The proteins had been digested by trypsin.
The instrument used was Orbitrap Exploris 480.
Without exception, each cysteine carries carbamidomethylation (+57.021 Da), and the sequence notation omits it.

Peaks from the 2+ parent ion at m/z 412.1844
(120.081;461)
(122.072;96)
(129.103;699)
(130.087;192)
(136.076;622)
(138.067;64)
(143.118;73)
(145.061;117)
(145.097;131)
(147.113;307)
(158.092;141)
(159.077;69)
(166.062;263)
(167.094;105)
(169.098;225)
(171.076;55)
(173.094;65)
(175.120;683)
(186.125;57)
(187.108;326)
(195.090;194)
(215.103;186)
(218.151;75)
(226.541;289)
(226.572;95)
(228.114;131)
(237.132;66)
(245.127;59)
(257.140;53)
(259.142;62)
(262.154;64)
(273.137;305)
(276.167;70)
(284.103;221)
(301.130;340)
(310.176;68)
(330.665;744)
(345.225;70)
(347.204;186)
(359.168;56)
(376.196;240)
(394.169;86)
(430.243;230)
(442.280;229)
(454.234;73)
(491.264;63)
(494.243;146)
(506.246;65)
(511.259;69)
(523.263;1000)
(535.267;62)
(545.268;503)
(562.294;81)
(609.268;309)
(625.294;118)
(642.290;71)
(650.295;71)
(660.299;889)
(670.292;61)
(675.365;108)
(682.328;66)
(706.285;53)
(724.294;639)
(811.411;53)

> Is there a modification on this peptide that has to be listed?
Yes, namely oxidation on M4.

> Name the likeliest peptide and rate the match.
- VDDM(ox)ATR (high, 99%)

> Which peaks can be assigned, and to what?
158.092 [y_1-NH3] | 175.120 [y_1] | 187.108 [a_2] | 215.103 [b_2] | 259.142 [y_2-NH3] | 276.167 [y_2] | 347.204 [y_3] | 430.243 [y_4-CH4SO] | 494.243 [y_4] | 545.268 [y_5-CH4SO] | 609.268 [y_5] | 660.299 [y_6-CH4SO] | 706.285 [y_6-H2O] | 724.294 [y_6]

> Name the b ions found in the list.
b2.

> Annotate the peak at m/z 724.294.
For m/z 724.294, the assignment is y_6: the last 6 residues (DDMATR), charge 1+.

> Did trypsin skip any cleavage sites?
Missed sites: 0.

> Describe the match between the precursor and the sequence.
A theoretical m/z of 412.1844 puts the error at +0.1 ppm.